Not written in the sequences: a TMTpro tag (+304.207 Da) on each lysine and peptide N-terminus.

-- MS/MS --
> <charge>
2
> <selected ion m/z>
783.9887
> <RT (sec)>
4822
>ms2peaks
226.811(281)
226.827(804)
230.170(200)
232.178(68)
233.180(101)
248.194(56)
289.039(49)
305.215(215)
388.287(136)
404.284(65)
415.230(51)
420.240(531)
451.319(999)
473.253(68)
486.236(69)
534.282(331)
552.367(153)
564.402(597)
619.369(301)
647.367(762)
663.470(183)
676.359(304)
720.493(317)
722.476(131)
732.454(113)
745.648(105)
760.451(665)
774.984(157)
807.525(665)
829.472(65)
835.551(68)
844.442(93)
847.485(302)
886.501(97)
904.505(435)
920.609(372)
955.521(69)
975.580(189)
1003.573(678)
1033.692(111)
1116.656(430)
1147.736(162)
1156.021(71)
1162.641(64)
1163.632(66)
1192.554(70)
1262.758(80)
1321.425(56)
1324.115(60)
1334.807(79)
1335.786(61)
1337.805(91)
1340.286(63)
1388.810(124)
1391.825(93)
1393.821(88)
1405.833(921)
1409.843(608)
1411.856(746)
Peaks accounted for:
* 451.319 = y1 +K
* 564.402 = y2 +L
* 663.470 = y3 +V
* 720.493 = y4 +G
* 807.525 = y5 +S
* 920.609 = y6 +L
* 1033.692 = y7 +L
* 1147.736 = y8 +N
* 420.240 = b1 +D
* 534.282 = b2 +N
* 647.367 = b3 +L
* 760.451 = b4 +L
* 847.485 = b5 +S
* 904.505 = b6 +G
* 1003.573 = b7 +V
* 1116.656 = b8 +L
* 829.472 = b5-H2O
* 886.501 = b6-H2O
* 619.369 = a3
* 732.454 = a4
* 975.580 = a7
* 774.984 = p-H2O++
* 305.215 = cleaved tag
ID: DNLLSGVLK
Reliability: high
Chemical formula: C58[13C]14H125N13[15N]4O20
Calculated mass: 1565.9638 Da
Matched intensity: 58%
Bond coverage: 8 of 8
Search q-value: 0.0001
From protein: Aminoglycoside phosphotransferase domain-containing protein (Bd0154, Q6MRD4)
Residues: 163-171
Measured neutral mass: 1565.963 Da
Residues the ladder does not order: none

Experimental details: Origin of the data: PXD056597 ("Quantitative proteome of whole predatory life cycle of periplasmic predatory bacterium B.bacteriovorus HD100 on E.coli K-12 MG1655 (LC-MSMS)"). The sample is from Bdellovibrio bacteriovorus HD100. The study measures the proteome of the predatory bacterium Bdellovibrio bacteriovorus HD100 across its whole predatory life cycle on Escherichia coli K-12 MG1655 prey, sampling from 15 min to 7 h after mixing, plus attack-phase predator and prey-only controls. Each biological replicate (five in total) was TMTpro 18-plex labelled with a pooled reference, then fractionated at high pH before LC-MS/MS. Recorded for this sample: strain: HD100 and K-12 MG1655; material: cell pellet; genotype: wild type; medium: Ca/HEPES buffer. Digestion enzyme: trypsin. Analysis was carried out on Orbitrap Fusion Lumos.